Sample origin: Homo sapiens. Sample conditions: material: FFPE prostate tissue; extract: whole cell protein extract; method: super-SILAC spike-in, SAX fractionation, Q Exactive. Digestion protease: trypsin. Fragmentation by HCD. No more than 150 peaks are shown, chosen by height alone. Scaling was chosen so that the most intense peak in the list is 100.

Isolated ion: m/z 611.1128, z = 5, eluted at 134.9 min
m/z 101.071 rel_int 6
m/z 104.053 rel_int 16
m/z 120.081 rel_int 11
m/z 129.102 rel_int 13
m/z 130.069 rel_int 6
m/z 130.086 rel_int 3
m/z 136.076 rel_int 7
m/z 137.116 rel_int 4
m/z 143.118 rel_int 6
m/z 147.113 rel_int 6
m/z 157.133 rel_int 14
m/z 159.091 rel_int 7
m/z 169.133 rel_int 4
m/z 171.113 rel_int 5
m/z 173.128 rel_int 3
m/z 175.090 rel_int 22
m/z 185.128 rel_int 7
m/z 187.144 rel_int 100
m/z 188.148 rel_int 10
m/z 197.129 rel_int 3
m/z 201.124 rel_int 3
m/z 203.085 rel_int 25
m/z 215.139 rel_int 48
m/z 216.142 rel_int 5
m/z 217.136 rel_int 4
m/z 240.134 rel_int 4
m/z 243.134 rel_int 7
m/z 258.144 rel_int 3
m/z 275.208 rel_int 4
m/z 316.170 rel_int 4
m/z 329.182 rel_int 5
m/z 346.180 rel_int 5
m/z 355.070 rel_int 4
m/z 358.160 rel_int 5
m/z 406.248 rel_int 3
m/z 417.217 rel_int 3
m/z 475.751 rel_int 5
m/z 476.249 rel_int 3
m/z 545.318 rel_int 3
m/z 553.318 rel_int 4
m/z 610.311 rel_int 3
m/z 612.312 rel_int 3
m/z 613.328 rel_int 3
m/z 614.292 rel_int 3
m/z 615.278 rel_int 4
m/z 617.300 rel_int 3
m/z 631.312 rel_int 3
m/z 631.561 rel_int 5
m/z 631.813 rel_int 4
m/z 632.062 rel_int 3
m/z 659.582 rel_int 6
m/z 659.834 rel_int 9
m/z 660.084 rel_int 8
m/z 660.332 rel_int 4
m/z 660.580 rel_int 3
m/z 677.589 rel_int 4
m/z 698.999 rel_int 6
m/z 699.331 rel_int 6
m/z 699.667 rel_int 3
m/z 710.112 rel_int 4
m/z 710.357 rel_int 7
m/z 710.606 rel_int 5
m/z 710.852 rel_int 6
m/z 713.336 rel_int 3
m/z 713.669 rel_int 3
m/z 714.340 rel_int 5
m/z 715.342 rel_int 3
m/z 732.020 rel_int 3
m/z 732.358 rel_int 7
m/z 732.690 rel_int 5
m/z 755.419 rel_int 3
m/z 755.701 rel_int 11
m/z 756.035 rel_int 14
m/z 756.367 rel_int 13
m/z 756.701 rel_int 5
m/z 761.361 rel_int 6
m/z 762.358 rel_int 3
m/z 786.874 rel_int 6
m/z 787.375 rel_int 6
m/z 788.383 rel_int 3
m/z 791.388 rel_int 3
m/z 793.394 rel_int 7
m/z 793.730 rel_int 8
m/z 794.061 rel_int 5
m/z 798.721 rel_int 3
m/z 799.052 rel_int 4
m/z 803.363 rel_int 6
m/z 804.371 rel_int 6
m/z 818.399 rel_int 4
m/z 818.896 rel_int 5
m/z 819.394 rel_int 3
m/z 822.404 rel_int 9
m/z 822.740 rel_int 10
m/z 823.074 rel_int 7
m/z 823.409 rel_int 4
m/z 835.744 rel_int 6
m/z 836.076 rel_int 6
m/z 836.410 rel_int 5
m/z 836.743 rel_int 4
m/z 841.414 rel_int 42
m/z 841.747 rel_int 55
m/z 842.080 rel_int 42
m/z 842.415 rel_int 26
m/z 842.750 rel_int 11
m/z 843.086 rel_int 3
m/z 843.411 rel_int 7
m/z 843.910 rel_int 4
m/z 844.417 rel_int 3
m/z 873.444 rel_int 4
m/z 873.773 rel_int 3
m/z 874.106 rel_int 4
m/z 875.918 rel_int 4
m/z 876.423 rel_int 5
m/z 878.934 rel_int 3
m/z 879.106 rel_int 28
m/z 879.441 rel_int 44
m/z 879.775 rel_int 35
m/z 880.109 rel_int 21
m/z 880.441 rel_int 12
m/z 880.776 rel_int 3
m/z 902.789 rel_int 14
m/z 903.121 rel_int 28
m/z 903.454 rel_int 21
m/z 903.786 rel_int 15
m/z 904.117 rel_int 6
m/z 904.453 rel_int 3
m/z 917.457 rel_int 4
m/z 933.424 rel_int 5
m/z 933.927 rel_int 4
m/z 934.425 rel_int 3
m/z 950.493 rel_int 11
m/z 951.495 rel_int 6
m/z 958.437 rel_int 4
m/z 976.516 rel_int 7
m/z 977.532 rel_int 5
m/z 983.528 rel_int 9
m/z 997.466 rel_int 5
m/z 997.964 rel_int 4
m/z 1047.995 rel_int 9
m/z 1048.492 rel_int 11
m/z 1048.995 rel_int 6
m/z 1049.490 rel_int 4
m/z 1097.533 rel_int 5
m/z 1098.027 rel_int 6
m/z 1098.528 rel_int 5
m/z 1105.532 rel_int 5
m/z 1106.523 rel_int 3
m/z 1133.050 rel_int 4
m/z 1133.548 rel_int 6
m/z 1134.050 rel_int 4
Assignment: TLMALGSLAVTKN[+0.9840]DGHYRGDPNWFMKK [99%]
PTMs: deamidation on N13 | Formula: C136H211N37O39S2 | Calculated monoisotopic mass: 3050.5106 Da | Precursor mass error: +5.6 ppm | Backbone bonds with an ion: 18 of 26 | From protein: Transgelin (TAGLN, Q01995) | Protein positions: 129-155 | Species: Homo sapiens | Measured neutral mass: 3050.528 Da
Peak assignments:
| m/z | ion |
|---|---|
| 104.053 | imm M |
| 120.081 | imm F |
| 129.102 | y(1)-H2O+ |
| 130.086 | y(1)-NH3+ |
| 136.076 | imm Y |
| 143.118 | internal-LG-CO |
| 147.113 | y(1)+ |
| 157.133 | internal-AL-CO |
| 159.091 | imm W |
| 171.113 | internal-LG |
| 173.128 | internal-SL-CO |
| 175.090 | internal-MA-CO |
| 185.128 | internal-AL |
| 187.144 | a(2)+ |
| 188.148 | a(2)+ isotope |
| 197.129 | b(2)-H2O+ |
| 201.124 | internal-SL |
| 203.085 | internal-MA |
| 215.139 | b(2)+ |
| 216.142 | b(2)+ isotope |
| 240.134 | internal-LGS-H2O |
| 258.144 | internal-LGS |
| 275.208 | y(2)+ |
| 316.170 | internal-LMA |
| 329.182 | internal-ALGS |
| 346.180 | b(3)+ |
| 406.248 | y(3)+ |
| 417.217 | b(4)+ |
| 475.751 | y(7)++ |
| 476.249 | y(7)++ isotope |
| 553.318 | y(4)+ |
| 631.312 | y(10)-NH3++ |
| 698.999 | y(17)+++ |
| 699.331 | y(17)+++ isotope |
| 699.667 | y(17)+++ 2nd isotope |
| 732.020 | y(18)+++ |
| 732.358 | y(18)+++ isotope |
| 732.690 | y(18)+++ 2nd isotope |
| 755.701 | y(19)+++ |
| 756.035 | y(19)+++ isotope |
| 756.367 | y(19)+++ 2nd isotope |
| 756.701 | y(19)+++ 3rd isotope |
| 793.394 | y(20)+++ |
| 793.730 | y(20)+++ isotope |
| 794.061 | y(20)+++ 2nd isotope |
| 818.399 | y(13)++ |
| 818.896 | y(13)++ isotope |
| 819.394 | y(13)++ 2nd isotope |
| 822.404 | y(21)+++ |
| 822.740 | y(21)+++ isotope |
| 823.074 | y(21)+++ 2nd isotope |
| 823.409 | y(21)+++ 3rd isotope |
| 841.414 | y(22)+++ |
| 841.747 | y(22)+++ isotope |
| 842.080 | y(22)+++ 2nd isotope |
| 842.415 | y(22)+++ 3rd isotope |
| 875.918 | y(14)++ |
| 876.423 | y(14)++ isotope |
| 878.934 | b(17)-NH3++ |
| 879.106 | y(23)+++ |
| 879.441 | y(23)+++ isotope |
| 879.775 | y(23)+++ 2nd isotope |
| 880.109 | y(23)+++ 3rd isotope |
| 902.789 | y(24)+++ |
| 903.121 | y(24)+++ isotope |
| 903.454 | y(24)+++ 2nd isotope |
| 903.786 | y(24)+++ 3rd isotope |
| 933.424 | y(15)++ |
| 933.927 | y(15)++ isotope |
| 934.425 | y(15)++ 2nd isotope |
| 950.493 | y(7)+ |
| 951.495 | y(7)+ isotope |
| 997.466 | y(16)++ |
| 997.964 | y(16)++ isotope |
| 1047.995 | y(17)++ |
| 1048.492 | y(17)++ isotope |
| 1048.995 | y(17)++ 2nd isotope |
| 1049.490 | y(17)++ 3rd isotope |
| 1097.533 | y(18)++ |
| 1098.027 | y(18)++ isotope |
| 1098.528 | y(18)++ 2nd isotope |
| 1133.050 | y(19)++ |
| 1133.548 | y(19)++ isotope |
| 1134.050 | y(19)++ 2nd isotope |